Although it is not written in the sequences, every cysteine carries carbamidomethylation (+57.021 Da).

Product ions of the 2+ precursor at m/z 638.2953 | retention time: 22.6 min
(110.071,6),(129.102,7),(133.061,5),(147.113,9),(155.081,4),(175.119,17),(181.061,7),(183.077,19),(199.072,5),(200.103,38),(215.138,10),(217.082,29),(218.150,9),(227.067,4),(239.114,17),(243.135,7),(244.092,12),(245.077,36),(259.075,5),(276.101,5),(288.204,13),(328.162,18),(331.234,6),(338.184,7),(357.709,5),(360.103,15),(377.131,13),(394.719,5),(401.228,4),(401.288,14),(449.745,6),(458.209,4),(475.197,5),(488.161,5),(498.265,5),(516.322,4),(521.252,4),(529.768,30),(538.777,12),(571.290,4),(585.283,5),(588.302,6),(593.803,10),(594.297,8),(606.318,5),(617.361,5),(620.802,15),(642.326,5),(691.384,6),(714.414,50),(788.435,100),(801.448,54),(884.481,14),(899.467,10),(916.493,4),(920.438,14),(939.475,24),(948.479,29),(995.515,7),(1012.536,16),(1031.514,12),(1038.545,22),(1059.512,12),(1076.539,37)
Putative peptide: DEDQPSCLLAK (99%)
Precursor error: -4.1 ppm; Intensity explained: 31%; Bonds covered: 7 of 10; Neutral mass: 1274.576 Da; Specificity: one end was not made by the enzyme; Order taken from the database: D1-E2, S6-L8
Ion assignments:
m/z 788.44: y7
m/z 245.08: b2
m/z 217.08: a2
m/z 360.10: b3
m/z 1031.51: y9
m/z 899.47: y8-NH3
m/z 147.11: y1
m/z 218.15: y2
m/z 129.10: y1-H2O
m/z 691.38: y6
m/z 449.75: y8-H2O²⁺
m/z 331.23: y3
m/z 488.16: b4
m/z 394.72: y7²⁺
m/z 642.33: PSCLLA internal
m/z 571.29: PSCLL internal
m/z 458.21: PSCL internal
m/z 227.07: b2-H2O
m/z 916.49: y8

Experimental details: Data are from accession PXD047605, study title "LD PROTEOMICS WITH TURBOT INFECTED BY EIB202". Organism: Scophthalmus maximus. enzyme=trypsin. The mass spectrometer used was Q Exactive HF, with HCD as the fragmentation method.